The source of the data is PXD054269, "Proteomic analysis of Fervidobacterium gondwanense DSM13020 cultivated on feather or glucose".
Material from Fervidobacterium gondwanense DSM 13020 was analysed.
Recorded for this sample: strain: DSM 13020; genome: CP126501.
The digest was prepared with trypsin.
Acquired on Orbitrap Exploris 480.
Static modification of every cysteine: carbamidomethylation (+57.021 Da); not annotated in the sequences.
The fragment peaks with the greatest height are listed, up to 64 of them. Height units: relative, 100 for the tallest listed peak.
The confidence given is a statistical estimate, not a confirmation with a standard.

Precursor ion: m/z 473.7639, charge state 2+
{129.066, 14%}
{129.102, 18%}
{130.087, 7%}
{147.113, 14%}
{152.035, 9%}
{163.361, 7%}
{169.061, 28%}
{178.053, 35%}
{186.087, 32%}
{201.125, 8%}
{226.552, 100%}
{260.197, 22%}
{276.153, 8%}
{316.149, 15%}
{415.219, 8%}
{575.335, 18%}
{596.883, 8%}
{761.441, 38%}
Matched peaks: 147.113 y1 | 260.197 y2 | 575.335 y5 | 761.441 y7 | 186.087 b2 | 129.102 y1-H2O | 130.087 y1-NH3 | 169.061 b2-NH3 | 201.125 internal VT | 316.149 internal TVD | 415.219 internal VTVD
Call: GQSVTVDLK [0.98]
Modifications: none
Error: +0.1 ppm
Intensity explained: 54%
From protein: Ig-like domain-containing protein (SAMN02745226_01889, A0A1M7TDV6)
Location: 46-54
Organism: Fervidobacterium gondwanense
Precursor neutral mass: 945.513 Da
Stretches of unproven order: G1-Q2, S3-V4, T5-D7